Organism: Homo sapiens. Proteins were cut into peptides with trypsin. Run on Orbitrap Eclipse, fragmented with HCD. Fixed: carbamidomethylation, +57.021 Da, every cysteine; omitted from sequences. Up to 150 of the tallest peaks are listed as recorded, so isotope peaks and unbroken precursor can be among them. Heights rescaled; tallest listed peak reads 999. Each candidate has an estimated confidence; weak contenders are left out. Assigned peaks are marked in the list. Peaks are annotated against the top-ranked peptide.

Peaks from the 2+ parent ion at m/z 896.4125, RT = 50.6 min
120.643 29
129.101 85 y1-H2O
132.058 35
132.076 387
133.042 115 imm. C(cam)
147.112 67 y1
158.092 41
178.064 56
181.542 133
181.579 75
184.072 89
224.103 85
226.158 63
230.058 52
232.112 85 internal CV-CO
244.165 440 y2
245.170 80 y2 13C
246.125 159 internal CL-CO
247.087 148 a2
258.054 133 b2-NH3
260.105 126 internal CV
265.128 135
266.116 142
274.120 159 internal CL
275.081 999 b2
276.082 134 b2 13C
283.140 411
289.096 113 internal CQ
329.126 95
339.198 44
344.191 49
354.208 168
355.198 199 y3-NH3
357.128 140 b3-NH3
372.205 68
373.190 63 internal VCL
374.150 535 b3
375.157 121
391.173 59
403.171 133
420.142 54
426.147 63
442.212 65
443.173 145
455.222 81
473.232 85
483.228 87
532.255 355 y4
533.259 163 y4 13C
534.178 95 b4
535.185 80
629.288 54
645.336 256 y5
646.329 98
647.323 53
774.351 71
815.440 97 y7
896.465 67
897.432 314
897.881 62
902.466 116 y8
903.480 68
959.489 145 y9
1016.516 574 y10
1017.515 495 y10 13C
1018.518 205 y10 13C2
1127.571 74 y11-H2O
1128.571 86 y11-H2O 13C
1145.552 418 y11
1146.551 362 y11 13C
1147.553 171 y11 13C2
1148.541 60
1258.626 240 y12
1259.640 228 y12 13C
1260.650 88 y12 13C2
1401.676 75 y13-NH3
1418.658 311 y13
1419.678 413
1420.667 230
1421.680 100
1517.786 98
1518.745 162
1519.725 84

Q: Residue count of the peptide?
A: Peptide length = 16 residues.

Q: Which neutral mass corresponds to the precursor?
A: 1790.810 Da, the result of (m/z minus 1.00728) times 2.

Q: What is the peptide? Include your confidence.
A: NCVCLEGGSGIICQPK
Reliability: 0.99

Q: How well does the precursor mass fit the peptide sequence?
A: Calculation gives m/z 896.4130, hence an error of -0.5 ppm.

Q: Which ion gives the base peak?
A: m/z 275.081: b2, the first 2 residues (NC), charge 1+.

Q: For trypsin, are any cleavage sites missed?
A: There are none.